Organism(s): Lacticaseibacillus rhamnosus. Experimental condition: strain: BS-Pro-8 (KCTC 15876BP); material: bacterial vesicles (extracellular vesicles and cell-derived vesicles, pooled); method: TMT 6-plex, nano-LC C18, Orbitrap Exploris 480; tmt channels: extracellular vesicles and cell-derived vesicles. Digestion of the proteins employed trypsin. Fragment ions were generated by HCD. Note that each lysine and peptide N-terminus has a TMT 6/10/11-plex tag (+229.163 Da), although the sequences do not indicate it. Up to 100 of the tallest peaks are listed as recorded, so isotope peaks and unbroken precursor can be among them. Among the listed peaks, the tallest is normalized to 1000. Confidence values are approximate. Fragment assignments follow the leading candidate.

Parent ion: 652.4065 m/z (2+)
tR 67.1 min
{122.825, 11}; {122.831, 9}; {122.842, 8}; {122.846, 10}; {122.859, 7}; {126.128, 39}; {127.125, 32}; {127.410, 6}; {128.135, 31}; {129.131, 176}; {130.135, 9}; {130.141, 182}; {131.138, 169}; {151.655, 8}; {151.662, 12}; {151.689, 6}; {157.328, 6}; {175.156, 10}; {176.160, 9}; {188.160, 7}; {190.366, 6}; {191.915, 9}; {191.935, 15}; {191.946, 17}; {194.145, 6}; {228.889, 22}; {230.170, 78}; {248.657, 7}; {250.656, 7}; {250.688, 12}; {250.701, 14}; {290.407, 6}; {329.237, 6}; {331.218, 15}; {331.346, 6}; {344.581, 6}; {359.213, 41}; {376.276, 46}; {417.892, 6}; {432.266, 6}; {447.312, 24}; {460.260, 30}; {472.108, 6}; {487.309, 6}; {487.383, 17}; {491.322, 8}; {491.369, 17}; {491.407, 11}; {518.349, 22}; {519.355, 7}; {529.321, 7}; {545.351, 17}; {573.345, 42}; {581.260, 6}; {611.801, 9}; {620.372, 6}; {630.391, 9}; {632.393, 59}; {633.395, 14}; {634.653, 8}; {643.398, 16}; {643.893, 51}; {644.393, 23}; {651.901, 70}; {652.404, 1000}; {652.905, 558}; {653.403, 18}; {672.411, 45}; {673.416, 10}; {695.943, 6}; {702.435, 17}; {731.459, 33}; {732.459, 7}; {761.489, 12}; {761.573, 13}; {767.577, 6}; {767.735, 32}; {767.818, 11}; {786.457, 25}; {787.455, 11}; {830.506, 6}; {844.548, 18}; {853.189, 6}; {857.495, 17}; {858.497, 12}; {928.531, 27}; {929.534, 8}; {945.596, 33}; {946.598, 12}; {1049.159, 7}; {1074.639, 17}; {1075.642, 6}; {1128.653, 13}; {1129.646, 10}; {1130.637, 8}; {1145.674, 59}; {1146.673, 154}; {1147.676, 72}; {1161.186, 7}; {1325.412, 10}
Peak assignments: 126.128 tag reporter, 127.125 tag reporter, 128.135 tag reporter, 129.131 tag reporter, 130.135 tag reporter, 130.141 tag reporter, 131.138 tag reporter, 230.170 intact tag, 331.218 a1, 359.213 b1, 376.276 y1, 432.266 a2, 447.312 y2, 460.260 b2, 518.349 y3, 519.355 y3 iso1, 545.351 a3, 573.345 b3, 632.393 y4, 633.395 y4 iso1, 643.398 parent-H2O^2, 643.893 parent-NH3^2, 644.393 parent-NH3^2 iso1, 652.404 parent^2, 652.905 parent^2 iso1, 653.403 parent^2 iso2, 672.411 b4, 673.416 b4 iso1, 731.459 y5, 732.459 y5 iso1, 786.457 b5, 787.455 b5 iso1, 844.548 y6, 857.495 b6, 858.497 b6 iso1, 928.531 b7, 929.534 b7 iso1, 945.596 y7, 946.598 y7 iso1
Rank 1: ETLVNAAK
Assignment confidence: 0.99
Modifications: only the fixed ones | Intensity explained: 77% | Bonds covered: 7 of 7 | Source protein: tRNA-dihydrouridine synthase (dusB, A0A0D6U4Q0) | Taxon: Lacticaseibacillus rhamnosus | Observed mass: 1302.798 Da